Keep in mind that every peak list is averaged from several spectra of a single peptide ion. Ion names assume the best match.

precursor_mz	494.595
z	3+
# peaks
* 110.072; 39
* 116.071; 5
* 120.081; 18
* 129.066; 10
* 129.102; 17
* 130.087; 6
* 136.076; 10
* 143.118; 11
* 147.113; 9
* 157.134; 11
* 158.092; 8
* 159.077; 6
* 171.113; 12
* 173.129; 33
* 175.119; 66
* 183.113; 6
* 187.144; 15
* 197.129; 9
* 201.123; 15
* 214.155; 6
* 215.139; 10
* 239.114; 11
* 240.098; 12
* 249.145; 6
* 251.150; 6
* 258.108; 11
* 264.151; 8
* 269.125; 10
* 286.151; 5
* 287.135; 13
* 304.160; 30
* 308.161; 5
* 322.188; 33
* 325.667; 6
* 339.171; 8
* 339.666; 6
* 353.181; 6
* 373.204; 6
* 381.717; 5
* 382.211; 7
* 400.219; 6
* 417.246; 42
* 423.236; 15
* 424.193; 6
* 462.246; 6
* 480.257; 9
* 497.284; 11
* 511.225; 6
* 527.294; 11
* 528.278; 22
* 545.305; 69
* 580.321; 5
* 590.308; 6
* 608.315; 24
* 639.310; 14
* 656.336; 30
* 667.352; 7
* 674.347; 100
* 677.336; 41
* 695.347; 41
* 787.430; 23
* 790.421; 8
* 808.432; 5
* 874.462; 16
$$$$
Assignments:
y1 175.119
y2 304.160
y3 417.246
y4 545.305
y5 674.347
y6 787.430
y7 874.462
b3 322.188
b4 423.236
b5 480.257
b6 608.315
b7 695.347
b8 808.432
y1-NH3 158.092
y2-H2O 286.151
y2-NH3 287.135
y3-NH3 400.219
y4-H2O 527.294
y4-NH3 528.278
y4-H2O^2+ 264.151
y5-H2O 656.336
b5-H2O 462.246
b6-H2O 590.308
b7-H2O 677.336
b7-H2O^2+ 339.171
b7-NH3^2+ 339.666
b8-H2O 790.421
a2 157.134
a6 580.321
a7 667.352
TG internal 159.077
SL-CO internal 173.129
SL-H2O internal 183.113
SL internal 201.123
HT internal 239.114
EQ-H2O internal 240.098
LH internal 251.150
EQ internal 258.108
HTGQ internal 424.193
H immonium 110.072
Candidate sequences: {"ALHTGQSLEQIER": "near certain"}
Chemical formula: C62H104N20O22 | Calculated mass: 1480.7634 Da | Intensity explained: 79% | Order not shown by the fragments: A1-H3

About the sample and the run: The sample derives from Escherichia coli. The spectra were recorded with HCD fragmentation.